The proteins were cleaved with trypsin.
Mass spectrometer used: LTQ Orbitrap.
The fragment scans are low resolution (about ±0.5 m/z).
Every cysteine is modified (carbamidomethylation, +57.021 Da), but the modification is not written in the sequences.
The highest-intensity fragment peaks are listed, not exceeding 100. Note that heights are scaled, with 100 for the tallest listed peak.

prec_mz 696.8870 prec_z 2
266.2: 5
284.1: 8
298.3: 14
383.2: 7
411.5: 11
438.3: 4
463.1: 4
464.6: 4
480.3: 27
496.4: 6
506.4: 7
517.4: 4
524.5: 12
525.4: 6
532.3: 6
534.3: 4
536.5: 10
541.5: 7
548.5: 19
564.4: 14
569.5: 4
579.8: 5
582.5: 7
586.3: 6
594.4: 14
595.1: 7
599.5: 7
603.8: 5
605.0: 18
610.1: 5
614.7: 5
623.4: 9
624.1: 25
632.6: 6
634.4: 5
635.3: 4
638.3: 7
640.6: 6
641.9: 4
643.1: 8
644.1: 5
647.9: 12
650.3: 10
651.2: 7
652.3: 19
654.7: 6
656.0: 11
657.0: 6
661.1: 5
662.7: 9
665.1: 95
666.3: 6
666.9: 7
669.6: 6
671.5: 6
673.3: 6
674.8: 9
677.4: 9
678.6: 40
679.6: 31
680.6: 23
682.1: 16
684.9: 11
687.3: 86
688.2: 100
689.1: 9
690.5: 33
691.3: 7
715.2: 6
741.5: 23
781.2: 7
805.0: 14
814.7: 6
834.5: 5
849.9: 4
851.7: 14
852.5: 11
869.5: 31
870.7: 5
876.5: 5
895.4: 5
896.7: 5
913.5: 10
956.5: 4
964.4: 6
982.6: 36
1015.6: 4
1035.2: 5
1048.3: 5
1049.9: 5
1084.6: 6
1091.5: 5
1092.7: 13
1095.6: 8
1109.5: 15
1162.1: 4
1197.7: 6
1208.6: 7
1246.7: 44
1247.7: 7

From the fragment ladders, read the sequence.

The precursor's neutral mass is 1391.759 Da, given m/z 696.8870 and charge 2+.

Here is the y series, read from the C-terminus and starting from water plus a proton (19.018):
y(n) 383.2: +364.2 = a gap (residues unknown)
y(n) 480.3: +97.1 = P
y(n) 594.4: +114.1 = N
y(n) 741.5: +147.1 = a mass that would fit F, or M(+15.99)
y(n) 869.5: +128.0 = K/Q
y(n) 982.6: +113.1 = L/I
y(n) 1095.6: +113.0 = L/I
y(n) 1208.6: +113.0 = L/I
From the end of the y ladder to the whole peptide (MH+): 184.2 = tentatively A + L/I, or P + S, order unknown

Reading the b ions from the N-terminus, with a proton (1.007) as the start:
b(n) 298.3: +297.3 = tentatively C(+57.02) + H, order unknown
b(n) 524.5: +226.2 = tentatively E + P, or L/I + L/I, order unknown
b(n) 652.3: +127.8 = K/Q
b(n) 913.5: +261.2 = tentatively C(+57.02) + T, or F + N, or M(+15.99) + N, order unknown
b(n) 1109.5: +196.0 = tentatively P + V, order unknown
b(n) 1246.7: +137.2 = H
End of the b ladder to MH+ - H2O: 128.1 = K/Q

Joining the ladders at b 1109.5 and y 383.2: 98.9 = V

Putting the steps together: (184.2 Da)LLL(K/Q)(147.1 Da)NPVH(K/Q). This is not a full sequence. Each L may be isoleucine.

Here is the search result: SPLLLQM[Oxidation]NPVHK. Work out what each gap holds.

184.2 = SP (calculated 184.085)
147.1 = M[Oxidation] (calculated 147.035)
The peptide's calculated mass is 1391.760 Da.

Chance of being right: 99%
Peak identities: parent-H2O(2+) = 688.2; b11 = 1246.7; y8 = 982.6; y7 = 869.5; y4 = 480.3; b11(2+) = 624.1; y6 = 741.5; b6 = 652.3; y9(2+) = 548.5; y10(2+) = 605.0; b10 = 1109.5; b3 = 298.3; y5 = 594.4; b5 = 524.5; b8 = 913.5; y9 = 1095.6; y3 = 383.2; b5-H2O = 506.4; y10 = 1208.6; b11 M+1 = 1247.7; a5 = 496.4; y2-H2O = 266.2; y7 M+1 = 870.7; b6-H2O = 634.4